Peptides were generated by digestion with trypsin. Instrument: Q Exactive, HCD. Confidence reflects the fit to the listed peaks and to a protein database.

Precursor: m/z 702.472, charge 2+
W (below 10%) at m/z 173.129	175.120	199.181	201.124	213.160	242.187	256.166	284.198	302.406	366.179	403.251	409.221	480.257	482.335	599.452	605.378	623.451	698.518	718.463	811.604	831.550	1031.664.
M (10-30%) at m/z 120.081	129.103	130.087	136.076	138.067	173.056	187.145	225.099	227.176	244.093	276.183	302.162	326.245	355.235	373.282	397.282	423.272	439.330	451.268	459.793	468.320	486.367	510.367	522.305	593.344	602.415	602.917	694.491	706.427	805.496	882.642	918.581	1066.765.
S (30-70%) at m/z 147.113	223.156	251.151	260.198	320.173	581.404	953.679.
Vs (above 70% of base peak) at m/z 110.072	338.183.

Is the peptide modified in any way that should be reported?
None.

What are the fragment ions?
338.183 b3
110.072 Imm-H
320.173 b3-H2O
953.679 y9
251.151 int. HL
147.113 y1
260.198 y2
223.156 int. HL-CO
805.496 b8
129.103 y1-H2O
225.099 int. SH
602.917 y11^2 iso1
373.282 y3
451.268 b4
130.087 y1-NH3
918.581 b9
602.415 y11^2
593.344 b6
1066.765 y10
355.235 int. AAIV
423.272 a4
882.642 y8
486.367 y4
706.427 b7
459.793 b9^2
522.305 b5
227.176 int. IL
397.282 int. AIVI
439.330 int. IVIL
326.245 int. IVI
811.604 y7
409.221 int. SHLA
599.452 y5
199.181 int. IL-CO
1031.664 b10
403.251 b8^2
284.198 int. AIV
256.166 int. LAA
698.518 y6
213.160 int. IV
201.124 b2
173.129 a2
242.187 y2-H2O

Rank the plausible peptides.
{"LSHLAAIVILLLK": "99%"}

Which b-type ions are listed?
b2, b3, b4, b5, b6, b7, b8, b9 and b10.

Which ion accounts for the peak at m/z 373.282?
Peak at m/z 373.282, assigned y3: the last 3 residues (LLK), charge 1+.

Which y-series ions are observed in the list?
y1, y2, y3, y4, y5, y6, y7, y8, y9, y10 and y11.